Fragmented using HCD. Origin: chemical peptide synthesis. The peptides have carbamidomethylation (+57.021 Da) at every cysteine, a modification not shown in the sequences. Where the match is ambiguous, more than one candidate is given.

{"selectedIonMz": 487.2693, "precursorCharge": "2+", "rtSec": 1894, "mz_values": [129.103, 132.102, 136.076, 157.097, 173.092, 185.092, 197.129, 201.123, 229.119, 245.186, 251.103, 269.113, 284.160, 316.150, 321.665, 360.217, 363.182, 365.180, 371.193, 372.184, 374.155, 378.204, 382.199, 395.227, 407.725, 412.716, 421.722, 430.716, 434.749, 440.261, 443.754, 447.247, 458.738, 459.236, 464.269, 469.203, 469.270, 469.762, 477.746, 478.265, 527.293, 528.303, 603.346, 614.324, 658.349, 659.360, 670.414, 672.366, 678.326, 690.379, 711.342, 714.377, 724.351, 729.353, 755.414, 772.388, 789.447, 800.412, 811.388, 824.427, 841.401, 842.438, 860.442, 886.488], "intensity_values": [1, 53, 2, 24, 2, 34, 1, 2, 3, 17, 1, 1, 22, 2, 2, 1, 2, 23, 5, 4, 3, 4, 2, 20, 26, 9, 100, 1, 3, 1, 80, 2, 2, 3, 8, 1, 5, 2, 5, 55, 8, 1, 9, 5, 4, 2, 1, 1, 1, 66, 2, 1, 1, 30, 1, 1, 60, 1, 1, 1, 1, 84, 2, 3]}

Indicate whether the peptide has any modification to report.
No modification to report.

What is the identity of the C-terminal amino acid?
That is leucine or isoleucine (L/I).

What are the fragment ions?
132.102: y1, 157.097: a2, 185.092: b2, 197.129: internal PV, 201.123: internal DL-CO, 229.119: internal DL, 245.186: y2, 284.160: b3, 316.150: internal SDL, 360.217: y3, 365.180: b7 2+, 371.193: b4, 395.227: y7 2+, 412.716: b8-H2O 2+, 421.722: b8 2+, 434.749: y8-H2O 2+, 440.261: internal PVSR, 443.754: y8 2+, 447.247: y4, 478.265: prec-H2O 2+, 527.293: b5, 603.346: y5, 614.324: b6, 672.366: y6-H2O, 690.379: y6, 711.342: b7-H2O, 729.353: b7, 789.447: y7, 824.427: b8-H2O, 842.438: b8

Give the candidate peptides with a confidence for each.
1. SPVSRSDLI	99%

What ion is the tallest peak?
Assignment for m/z 421.722: b8 2+, i.e. the first 8 residues (SPVSRSDL), charge 2+.